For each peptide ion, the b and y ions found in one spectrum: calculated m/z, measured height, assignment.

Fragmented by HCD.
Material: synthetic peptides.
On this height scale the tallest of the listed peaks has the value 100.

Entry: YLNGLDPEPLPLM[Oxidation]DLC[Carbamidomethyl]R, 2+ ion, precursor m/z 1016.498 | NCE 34
#1 175.119: 35 y1
#2 277.155: 59 b2
#3 335.150: 11 y2
#4 391.198: 19 b3
#5 448.219: 91 b4
#6 448.234: 91 y3
#7 517.262: 12 y8^2+
#8 563.261: 25 y4
#9 676.330: 17 b6
#10 920.433: 94 y7
#11 1130.570: 95 y9
#12 1356.665: 100 y11
#13 1584.761: 13 b14
#14 1584.776: 13 y13

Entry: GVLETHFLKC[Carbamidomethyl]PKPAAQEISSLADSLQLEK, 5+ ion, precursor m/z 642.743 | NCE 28
#1 147.113: 15 y1
#2 157.097: 13 b2
#3 270.181: 6 b3
#4 276.155: 10 y2
#5 359.211: 3 y6^2+
#6 389.239: 20 y3
#7 416.724: 4 y7^2+
#8 452.243: 3 y8^2+
#9 500.271: 15 b5
#10 508.785: 3 y9^2+
#11 517.298: 31 y4
#12 593.319: 13 b16^3+
#13 630.382: 21 y5
#14 636.333: 59 b17^3+
#15 637.330: 23 b6
#16 674.028: 10 b18^3+
#17 703.038: 9 b19^3+
#18 705.882: 2 b12^2+
#19 717.414: 48 y6
#20 732.049: 3 b20^3+
#21 789.927: 2 b14^2+
#22 809.437: 2 y22^3+
#23 816.428: 3 y15^2+
#24 825.445: 11 b15^2+
#25 832.441: 81 y7
#26 889.475: 29 b16^2+
#27 897.483: 9 b8
#28 898.470: 4 b25^3+
#29 903.478: 58 y8
#30 953.996: 100 b17^2+
#31 1010.538: 18 b18^2+
#32 1016.562: 4 y9
#33 1025.578: 5 b9
#34 1054.054: 4 b19^2+
#35 1097.570: 10 b20^2+
#36 1103.594: 4 y10
#37 1190.626: 4 y11

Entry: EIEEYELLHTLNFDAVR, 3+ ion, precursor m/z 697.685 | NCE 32
#1 175.119: 19 y1
#2 243.134: 35 b2
#3 274.187: 3 y2
#4 304.164: 1 y5^2+
#5 345.224: 52 y3
#6 372.177: 8 b3
#7 460.251: 18 y4
#8 501.219: 2 b4
#9 536.780: 66 y9^2+
#10 593.322: 19 y10^2+
#11 607.320: 23 y5
#12 649.864: 24 y11^2+
#13 664.282: 11 b5
#14 714.386: 36 y12^2+
#15 721.363: 52 y6
#16 795.917: 58 y13^2+
#17 834.447: 49 y7
#18 860.439: 30 y14^2+
#19 924.960: 51 y15^2+
#20 935.495: 100 y8
#21 981.502: 3 y16^2+
#22 1072.553: 92 y9
#23 1185.637: 27 y10
#24 1298.722: 8 y11
#25 1427.764: 2 y12

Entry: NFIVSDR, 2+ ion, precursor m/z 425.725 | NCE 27
#1 175.119: 12 y1
#2 238.627: 1 y4^2+
#3 262.119: 28 b2
#4 290.146: 2 y2
#5 295.169: 1 y5^2+
#6 368.703: 1 y6^2+
#7 375.203: 16 b3
#8 377.178: 24 y3
#9 476.246: 90 y4
#10 589.330: 100 y5
#11 736.399: 4 y6

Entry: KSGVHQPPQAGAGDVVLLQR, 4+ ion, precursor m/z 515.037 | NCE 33
#1 175.119: 11 y1
#2 208.634: 2 y3^2+
#3 216.134: 1 b2
#4 265.176: 6 y4^2+
#5 303.178: 20 y2
#6 314.711: 4 y5^2+
#7 319.174: 1 b6^2+
#8 320.507: 2 b9^3+
#9 344.186: 2 b10^3+
#10 363.193: 3 b11^3+
#11 367.701: 2 b7^2+
#12 372.224: 1 b4
#13 386.872: 2 b12^3+
#14 405.879: 1 b13^3+
#15 416.262: 58 y3
#16 444.221: 1 b14^3+
#17 477.244: 1 b15^3+
#18 480.257: 12 b9^2+
#19 509.283: 7 b5
#20 515.775: 16 b10^2+
#21 529.346: 100 y4
#22 544.286: 24 b11^2+
#23 579.804: 14 b12^2+
#24 608.315: 7 b13^2+
#25 628.414: 45 y5
#26 637.342: 25 b6
#27 665.829: 81 b14^2+
#28 715.363: 37 b15^2+
#29 727.482: 4 y6
#30 734.394: 2 b7
#31 764.897: 10 b16^2+
#32 821.439: 2 b17^2+
#33 842.509: 2 y7
#34 899.531: 2 y8
#35 959.506: 4 b9
#36 1030.543: 2 b10
#37 1087.564: 1 b11
#38 1330.650: 3 b14

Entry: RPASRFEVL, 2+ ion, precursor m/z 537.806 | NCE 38
#1 132.102: 18 y1
#2 231.170: 12 y2
#3 254.161: 3 b2
#4 284.669: 19 b5^2+
#5 325.198: 4 b3
#6 358.204: 3 b6^2+
#7 412.230: 10 b4
#8 422.725: 47 b7^2+
#9 459.756: 9 y8^2+
#10 472.259: 13 b8^2+
#11 568.331: 1 b5
#12 663.382: 2 y5
#13 715.400: 1 b6
#14 750.414: 9 y6
#15 821.452: 18 y7
#16 844.442: 1 b7
#17 918.504: 100 y8

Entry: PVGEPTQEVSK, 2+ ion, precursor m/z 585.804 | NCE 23
#1 147.113: 3 y1
#2 197.128: 60 b2
#3 234.145: 9 y2
#4 254.150: 9 b3
#5 333.213: 4 y3
#6 383.193: 74 b4
#7 394.711: 2 y7^2+
#8 459.232: 1 y8^2+
#9 462.256: 2 y4
#10 480.245: 1 b5
#11 487.743: 1 y9^2+
#12 537.277: 7 y10^2+
#13 581.293: 1 b6
#14 590.314: 2 y5
#15 691.362: 2 y6
#16 709.352: 1 b7
#17 788.415: 93 y7
#18 838.394: 3 b8
#19 917.457: 6 y8
#20 937.463: 6 b9
#21 974.479: 100 y9
#22 1024.495: 2 b10
#23 1073.547: 11 y10

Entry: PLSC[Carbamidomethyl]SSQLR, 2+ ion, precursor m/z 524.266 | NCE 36
#1 175.119: 26 y1
#2 211.144: 16 b2
#3 288.203: 11 y2
#4 298.176: 8 b3
#5 375.682: 1 y6^2+
#6 416.262: 7 y3
#7 503.294: 7 y4
#8 590.326: 21 y5
#9 750.356: 27 y6
#10 837.388: 100 y7
#11 950.472: 46 y8

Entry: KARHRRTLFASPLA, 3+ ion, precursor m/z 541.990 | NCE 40
#1 203.139: 30 y2
#2 300.192: 45 y3
#3 356.240: 22 b3
#4 403.254: 11 b6^2+
#5 493.299: 26 b4
#6 510.320: 19 b8^2+
#7 583.854: 63 b9^2+
#8 619.373: 96 b10^2+
#9 649.401: 58 b5
#10 662.889: 100 b11^2+
#11 711.415: 21 b12^2+
#12 767.958: 14 b13^2+

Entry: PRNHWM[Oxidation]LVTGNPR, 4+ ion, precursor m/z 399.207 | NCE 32
#1 136.589: 7 y2^2+
#2 175.119: 20 y1
#3 253.135: 2 b4^2+
#4 254.161: 4 b2
#5 272.172: 48 y2
#6 272.646: 1 y5^2+
#7 280.131: 3 b6^3+
#8 346.175: 25 b5^2+
#9 368.204: 2 b3
#10 384.531: 1 b9^3+
#11 386.215: 8 y3
#12 419.693: 100 b6^2+
#13 443.236: 26 y4
#14 476.235: 40 b7^2+
#15 505.263: 20 b4
#16 525.769: 5 b8^2+
#17 544.284: 34 y5
#18 545.279: 8 y9^2+
#19 604.803: 1 b10^2+
#20 691.342: 7 b5
#21 838.378: 4 b6
#22 951.462: 1 b7

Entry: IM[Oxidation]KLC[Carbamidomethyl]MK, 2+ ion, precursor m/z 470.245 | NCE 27
#1 147.113: 12 y1
#2 261.127: 15 b2
#3 276.138: 3 y4^2+
#4 278.153: 6 y2
#5 331.672: 1 b5^2+
#6 340.185: 5 y5^2+
#7 389.222: 4 b3
#8 397.192: 1 b6^2+
#9 413.703: 78 y6^2+
#10 438.184: 12 y3
#11 502.306: 3 b4
#12 551.268: 30 y4
#13 662.336: 5 b5
#14 679.363: 100 y5
#15 793.377: 4 b6
#16 826.398: 24 y6

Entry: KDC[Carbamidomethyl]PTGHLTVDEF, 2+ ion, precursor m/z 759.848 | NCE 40
#1 166.086: 60 y1
#2 244.129: 24 b2
#3 398.674: 100 b7^2+
#4 404.160: 24 b3
#5 410.156: 3 y3
#6 455.216: 16 b8^2+
#7 505.740: 25 b9^2+
#8 602.260: 6 b5
#9 612.788: 7 b11^2+
#10 659.282: 51 b6
#11 796.341: 70 b7
#12 909.425: 14 b8
#13 1010.472: 7 b9
#14 1224.568: 5 b11